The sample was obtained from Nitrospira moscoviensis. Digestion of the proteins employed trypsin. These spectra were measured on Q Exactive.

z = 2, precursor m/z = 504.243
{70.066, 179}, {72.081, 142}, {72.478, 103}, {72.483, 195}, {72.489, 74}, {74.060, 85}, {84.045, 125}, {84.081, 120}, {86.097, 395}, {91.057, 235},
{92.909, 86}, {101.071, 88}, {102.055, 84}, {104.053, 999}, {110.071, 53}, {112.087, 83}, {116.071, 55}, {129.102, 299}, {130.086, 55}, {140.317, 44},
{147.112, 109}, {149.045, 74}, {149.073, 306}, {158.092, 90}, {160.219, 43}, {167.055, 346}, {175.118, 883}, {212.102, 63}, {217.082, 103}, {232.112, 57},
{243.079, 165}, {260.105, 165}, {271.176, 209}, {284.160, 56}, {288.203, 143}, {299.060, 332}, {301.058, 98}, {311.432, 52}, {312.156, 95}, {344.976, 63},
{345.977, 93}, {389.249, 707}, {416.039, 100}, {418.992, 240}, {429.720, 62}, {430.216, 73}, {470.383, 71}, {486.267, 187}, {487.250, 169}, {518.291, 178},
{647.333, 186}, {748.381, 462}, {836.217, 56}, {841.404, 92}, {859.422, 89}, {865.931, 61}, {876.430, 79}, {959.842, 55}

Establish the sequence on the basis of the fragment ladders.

The precursor appears at m/z 504.243 with charge 2+; its neutral mass is 1006.471 Da.

y ladder as read from the C-terminus, with water plus a proton (19.018) as the base:
y1 175.118: +156.100 = R
y2 288.203: +113.085 = L/I
y3 389.249: +101.046 = T
y4 518.291: +129.042 = E
y5 647.333: +129.042 = E
y6 748.381: +101.048 = T
y7 876.430: +128.049 = Q
Last y ion to whole peptide (MH+): 131.05 = M

This spectrum was matched to MQTEETLR, which has a computed mass of 1006.475 Da. The steps do not tell L from I, so the letters chosen there are not shown by the ladders.

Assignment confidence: 0.99
Ion assignments: 74.06 is imm(T); 84.05 is imm(E-H2O); 86.10 is imm(L/I); 101.07 is imm(Q); 102.06 is imm(E); 104.05 is imm(M); 112.09 is imm(R-NH3); 158.09 is y1-NH3; 175.12 is y1; 232.11 is a2; 243.08 is b2-NH3; 260.11 is b2; 271.18 is y2-NH3; 288.20 is y2; 389.25 is y3; 429.72 is y7-H2O(2+); 518.29 is y4; 647.33 is y5; 748.38 is y6; 876.43 is y7